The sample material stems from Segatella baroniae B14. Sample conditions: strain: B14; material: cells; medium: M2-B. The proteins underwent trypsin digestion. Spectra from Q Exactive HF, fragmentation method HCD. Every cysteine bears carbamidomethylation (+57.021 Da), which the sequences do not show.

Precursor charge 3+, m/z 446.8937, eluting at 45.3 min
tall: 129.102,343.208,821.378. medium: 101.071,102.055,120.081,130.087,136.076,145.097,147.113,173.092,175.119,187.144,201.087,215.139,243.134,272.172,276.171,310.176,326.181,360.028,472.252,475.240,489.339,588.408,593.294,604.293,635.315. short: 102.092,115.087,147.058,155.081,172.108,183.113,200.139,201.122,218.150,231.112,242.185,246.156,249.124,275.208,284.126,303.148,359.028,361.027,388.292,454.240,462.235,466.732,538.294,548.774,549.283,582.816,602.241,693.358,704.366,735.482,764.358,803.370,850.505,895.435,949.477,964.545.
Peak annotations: imm E = 102.055; imm F = 120.081; imm Y = 136.076; y3 2+ = 172.108; y1 = 175.119; a2 = 215.139; b2 = 243.134; y2 = 246.156; internal FK = 276.171; y3-NH3 = 326.181; y3 = 343.208; y4-H2O = 454.240; internal EFKG = 462.235; y8-NH3 2+ = 466.732; y4 = 472.252; y8 2+ = 475.240; y9 2+ = 548.774; y10-H2O 2+ = 604.293; y5 = 635.315; b6 = 704.366; y6 = 764.358; y7-H2O = 803.370; y7 = 821.378; y8 = 949.477
Plausible peptides:
#1 LEFKGEYEPAR (99%)
Chemical formula: C61H91N15O19
Share of listed intensity explained: 49%
Cleavages seen: 9 of 10
Protein: 4-hydroxy-tetrahydrodipicolinate synthase (dapA, D8DWI3)
Protein positions: 225-235
Species: Segatella baroniae
Likely also present: TAAENDFVTLKK (3+, m/z 446.24): y1 = 147.113; b2 = 173.092; y2 = 275.208; y3 = 388.292; y4 = 489.339; y5 = 588.408; b6 = 602.241; y6 = 735.482; y7 = 850.505; y8 = 964.545